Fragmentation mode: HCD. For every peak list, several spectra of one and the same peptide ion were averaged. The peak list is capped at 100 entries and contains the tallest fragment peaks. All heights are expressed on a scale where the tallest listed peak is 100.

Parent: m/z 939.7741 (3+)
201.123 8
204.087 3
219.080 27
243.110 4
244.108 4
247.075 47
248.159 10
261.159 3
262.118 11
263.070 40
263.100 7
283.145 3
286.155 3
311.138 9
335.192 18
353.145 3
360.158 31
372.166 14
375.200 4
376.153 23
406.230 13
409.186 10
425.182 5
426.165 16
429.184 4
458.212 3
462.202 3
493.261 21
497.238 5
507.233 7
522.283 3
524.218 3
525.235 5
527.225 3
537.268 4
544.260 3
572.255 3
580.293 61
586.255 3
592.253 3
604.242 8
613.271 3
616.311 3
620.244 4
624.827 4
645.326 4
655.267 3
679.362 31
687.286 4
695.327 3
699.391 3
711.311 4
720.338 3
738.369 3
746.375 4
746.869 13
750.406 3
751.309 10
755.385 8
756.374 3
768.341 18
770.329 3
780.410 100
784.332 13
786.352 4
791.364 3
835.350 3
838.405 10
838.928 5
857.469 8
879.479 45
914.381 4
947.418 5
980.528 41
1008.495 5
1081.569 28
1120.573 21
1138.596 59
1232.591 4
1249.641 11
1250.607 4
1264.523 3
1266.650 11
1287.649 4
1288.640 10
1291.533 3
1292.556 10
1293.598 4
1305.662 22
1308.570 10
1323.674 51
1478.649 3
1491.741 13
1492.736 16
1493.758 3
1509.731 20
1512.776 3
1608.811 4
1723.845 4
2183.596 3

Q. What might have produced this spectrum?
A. DM[Oxidation]IFNFYFDVWGQGTTVTVSSASTK (prob. 0.95)

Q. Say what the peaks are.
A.
- y2, 248.159
- y3, 335.192
- y4, 406.230
- y5, 493.261
- y6, 580.293
- y7, 679.362
- y8, 780.410
- y9, 879.479
- y10, 980.528
- y11, 1081.569
- y12, 1138.596
- y13, 1266.650
- y14, 1323.674
- y15 2+, 755.385
- y16, 1608.811
- y17, 1723.845
- b2, 263.070
- b3, 376.153
- b6, 784.332
- b10, 1308.570
- y12-H2O, 1120.573
- y13-NH3, 1249.641
- y13-H2O 2+, 624.827
- y14-H2O, 1305.662
- y15-H2O, 1491.741
- y15-NH3, 1492.736
- y15-H2O 2+, 746.375
- y15-NH3 2+, 746.869
- y19-H2O 2+, 1008.495
- b5-NH3, 620.244
- b6-CH4SO, 720.338
- b10-NH3, 1291.533
- internal-TV, 201.123
- internal-GQG, 243.110
- internal-WG, 244.108
- internal-IF, 261.159
- internal-FN, 262.118
- internal-FD, 263.100
- internal-FY-CO, 283.145
- internal-VW, 286.155
- internal-FY, 311.138
- internal-WGQ, 372.166
- internal-IFN, 375.200
- internal-FNF, 409.186
- internal-NFY, 425.182
- internal-YFD, 426.165
- internal-WGQG, 429.184
- internal-FYF, 458.212
- internal-YFDV, 525.235
- internal-FNFY, 572.255
- y15-NH3 isotope, 1493.758